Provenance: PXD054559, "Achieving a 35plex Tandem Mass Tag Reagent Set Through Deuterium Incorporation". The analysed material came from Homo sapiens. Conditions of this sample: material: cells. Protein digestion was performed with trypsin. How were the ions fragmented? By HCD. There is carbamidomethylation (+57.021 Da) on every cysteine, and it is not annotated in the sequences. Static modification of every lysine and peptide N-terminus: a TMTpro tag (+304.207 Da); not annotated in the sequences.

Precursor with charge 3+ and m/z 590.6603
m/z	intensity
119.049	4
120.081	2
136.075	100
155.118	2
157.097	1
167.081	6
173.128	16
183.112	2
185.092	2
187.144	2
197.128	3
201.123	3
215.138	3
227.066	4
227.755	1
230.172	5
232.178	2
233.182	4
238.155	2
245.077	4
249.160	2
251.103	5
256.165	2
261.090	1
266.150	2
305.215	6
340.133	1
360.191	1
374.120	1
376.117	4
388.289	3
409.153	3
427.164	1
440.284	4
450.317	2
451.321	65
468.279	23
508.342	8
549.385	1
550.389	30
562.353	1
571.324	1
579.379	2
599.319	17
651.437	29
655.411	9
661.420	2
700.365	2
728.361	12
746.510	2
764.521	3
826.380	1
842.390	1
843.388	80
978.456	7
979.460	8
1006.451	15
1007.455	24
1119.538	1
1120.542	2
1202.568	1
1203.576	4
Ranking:
- YMEDYLTVK (prob. 0.99)
Modified residues: only the fixed ones | Molecular formula: C69[13C]14H130N12[15N]4O23S | Calculated mass: 1768.9567 Da | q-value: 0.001 | Neutral mass: 1768.959 Da | Specificity: one end was not made by the enzyme | Residues the ladder does not order: none
Fragment assignments: imm(Y) 136.075; b4 843.388; y1 451.321; y2 550.389; y3 651.437; b1 468.279; b2 599.319; int. TV-CO 173.128; b5 1006.451; b3 728.361; a5+i 979.460; a5 978.456; intact tag 305.215; a1 440.284; int. ED-H2O 227.066; int. MED 376.117; int. ED 245.077; int. LT-H2O 197.128; y4 764.521; int. LT 215.138; int. TV 201.123; int. LT-CO 187.144; a3 700.365; y4-H2O 746.510; int. TV-H2O 183.112; int. ME 261.090; a2 571.324; b7-H2O 1202.568; b6 1119.538